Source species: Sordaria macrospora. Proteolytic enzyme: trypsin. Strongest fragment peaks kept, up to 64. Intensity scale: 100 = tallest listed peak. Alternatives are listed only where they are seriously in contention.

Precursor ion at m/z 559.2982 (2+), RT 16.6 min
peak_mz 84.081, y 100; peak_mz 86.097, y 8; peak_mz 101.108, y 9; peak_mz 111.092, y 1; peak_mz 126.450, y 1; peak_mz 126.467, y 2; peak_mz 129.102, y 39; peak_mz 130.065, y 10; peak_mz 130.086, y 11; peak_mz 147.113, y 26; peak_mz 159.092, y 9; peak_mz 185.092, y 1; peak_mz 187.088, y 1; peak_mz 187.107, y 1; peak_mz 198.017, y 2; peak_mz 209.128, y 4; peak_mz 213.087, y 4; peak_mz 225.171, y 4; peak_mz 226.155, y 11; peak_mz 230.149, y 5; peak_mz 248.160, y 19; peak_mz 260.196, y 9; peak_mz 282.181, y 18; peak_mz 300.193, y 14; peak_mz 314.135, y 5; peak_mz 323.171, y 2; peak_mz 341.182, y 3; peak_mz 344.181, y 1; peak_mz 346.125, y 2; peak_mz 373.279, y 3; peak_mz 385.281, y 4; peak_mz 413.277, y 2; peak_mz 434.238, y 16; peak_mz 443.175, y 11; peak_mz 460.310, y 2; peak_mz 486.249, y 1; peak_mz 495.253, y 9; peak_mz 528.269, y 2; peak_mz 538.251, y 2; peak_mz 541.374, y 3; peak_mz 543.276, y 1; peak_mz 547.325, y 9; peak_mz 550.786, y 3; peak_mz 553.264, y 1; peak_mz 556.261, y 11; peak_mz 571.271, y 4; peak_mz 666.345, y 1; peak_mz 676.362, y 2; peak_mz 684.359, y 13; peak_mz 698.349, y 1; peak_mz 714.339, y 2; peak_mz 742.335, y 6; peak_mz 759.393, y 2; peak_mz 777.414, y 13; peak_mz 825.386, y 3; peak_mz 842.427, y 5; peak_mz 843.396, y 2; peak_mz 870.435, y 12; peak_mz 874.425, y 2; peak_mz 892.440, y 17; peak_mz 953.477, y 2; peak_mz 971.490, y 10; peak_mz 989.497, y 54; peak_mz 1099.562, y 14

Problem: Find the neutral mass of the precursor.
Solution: 1116.582 Da, found by subtracting 1.00728 from the m/z and multiplying the difference by 2.

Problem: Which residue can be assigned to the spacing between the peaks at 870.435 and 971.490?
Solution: The gap comes to 101.055. The residue that fits is threonine (T), residue mass 101.048.

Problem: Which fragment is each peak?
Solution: imm(K-NH3) at 84.081 | y8 at 989.497 | y1-H2O at 129.102 | y1 at 147.113 | y2 at 248.160 | y7 at 892.440 | y3 at 434.238 | b6 at 684.359 | y6 at 777.414 | b7 at 870.435 | b2 at 226.155 | PDTEI internal at 556.261 | PDTE internal at 443.175 | y1-NH3 at 130.086 | b8 at 971.490 | a1 at 101.108 | y4 at 547.325 | y8++ at 495.253 | imm(W) at 159.092 | imm(L/I) at 86.097 | PDT internal at 314.135 | y2-H2O at 230.149 | b5 at 571.271 | b2-NH3 at 209.128 | PD internal at 213.087 | p-NH3++ at 550.786 | b3 at 341.182 | y5 at 676.362 | b8-H2O at 953.477 | DTE internal at 346.125 | b3-H2O at 323.171 | y7-H2O at 874.425 | y6-H2O at 759.393 | TEI internal at 344.181 | b5-H2O at 553.264 | b8++ at 486.249 | b6-H2O at 666.345 | PD-CO internal at 185.092 | a5 at 543.276

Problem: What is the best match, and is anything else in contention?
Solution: {"KPDTEIWTK": "near certain, 99%"}

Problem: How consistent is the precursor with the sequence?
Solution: Calculated m/z: 559.2980; error: +0.3 ppm.

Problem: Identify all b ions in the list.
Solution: b2, b3, b5, b6, b7 and b8.

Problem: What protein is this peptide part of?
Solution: CENP-V/GFA domain-containing protein (SMACR_06573, A0A8S8ZSD7), residues 110 to 118.

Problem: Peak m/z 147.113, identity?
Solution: m/z 147.113 represents y1, namely the last residue (K), charge 1+.